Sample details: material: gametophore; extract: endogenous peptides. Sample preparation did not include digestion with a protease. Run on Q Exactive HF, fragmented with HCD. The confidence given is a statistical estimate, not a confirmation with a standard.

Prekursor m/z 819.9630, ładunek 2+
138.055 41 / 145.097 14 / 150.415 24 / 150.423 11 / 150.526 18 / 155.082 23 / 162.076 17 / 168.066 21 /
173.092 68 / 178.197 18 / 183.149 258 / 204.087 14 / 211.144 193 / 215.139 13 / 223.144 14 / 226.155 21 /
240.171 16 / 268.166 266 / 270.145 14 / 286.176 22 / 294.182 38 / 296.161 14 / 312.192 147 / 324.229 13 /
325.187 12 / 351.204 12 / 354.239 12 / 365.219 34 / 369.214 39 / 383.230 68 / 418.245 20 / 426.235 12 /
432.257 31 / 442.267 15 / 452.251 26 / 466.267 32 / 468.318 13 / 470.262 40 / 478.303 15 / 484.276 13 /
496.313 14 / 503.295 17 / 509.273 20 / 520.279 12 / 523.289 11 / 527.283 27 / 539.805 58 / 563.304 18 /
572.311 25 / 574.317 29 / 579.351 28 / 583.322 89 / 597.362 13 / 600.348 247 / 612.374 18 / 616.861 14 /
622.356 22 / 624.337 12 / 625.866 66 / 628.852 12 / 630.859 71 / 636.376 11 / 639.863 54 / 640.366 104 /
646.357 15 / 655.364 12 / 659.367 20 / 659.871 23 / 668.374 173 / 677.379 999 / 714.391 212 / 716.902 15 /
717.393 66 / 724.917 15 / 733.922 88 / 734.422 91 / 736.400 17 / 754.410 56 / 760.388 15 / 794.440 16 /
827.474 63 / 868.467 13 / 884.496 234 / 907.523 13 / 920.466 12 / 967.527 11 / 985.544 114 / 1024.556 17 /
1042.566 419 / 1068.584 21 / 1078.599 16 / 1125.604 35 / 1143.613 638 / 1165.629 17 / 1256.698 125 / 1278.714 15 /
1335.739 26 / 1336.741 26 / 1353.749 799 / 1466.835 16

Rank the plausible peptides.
{"ATIPITGTGINPARSLG": "almost certain, 99%"}

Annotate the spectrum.
145.097 a2, 155.082 b2-H2O, 173.092 b2, 183.149 int IP-CO, 211.144 int IP, 215.139 int TI, 268.166 b3-H2O, 286.176 b3, 294.182 int TIP-H2O, 312.192 int TIP, 324.229 int IPI, 325.187 int INP, 365.219 b4-H2O, 369.214 int PITG, 383.230 b4, 432.257 y4, 468.318 a5, 470.262 int PITGT, 478.303 b5-H2O, 484.276 y10-H2O 2+, 496.313 b5, 503.295 y5, 527.283 int PITGTG, 563.304 y12-H2O 2+, 572.311 y12 2+, 579.351 b6-H2O, 583.322 y6-NH3, 597.362 b6, 600.348 y6, 628.852 y13 2+, 636.376 b7-H2O, 668.374 y14-H2O 2+, 677.379 y14 2+, 714.391 y7, 716.902 b15-H2O 2+, 717.393 b15-NH3 2+, 724.917 y15-H2O 2+, 733.922 y15 2+, 734.422 y15 2+ M+1, 794.440 b9-H2O, 827.474 y8, 884.496 y9, 907.523 b10-H2O, 967.527 y10-H2O, 985.544 y10, 1024.556 y11-H2O, 1042.566 y11, 1125.604 y12-H2O, 1143.613 y12, 1256.698 y13, 1335.739 y14-H2O, 1336.741 y14-H2O M+1, 1353.749 y14, 1466.835 y15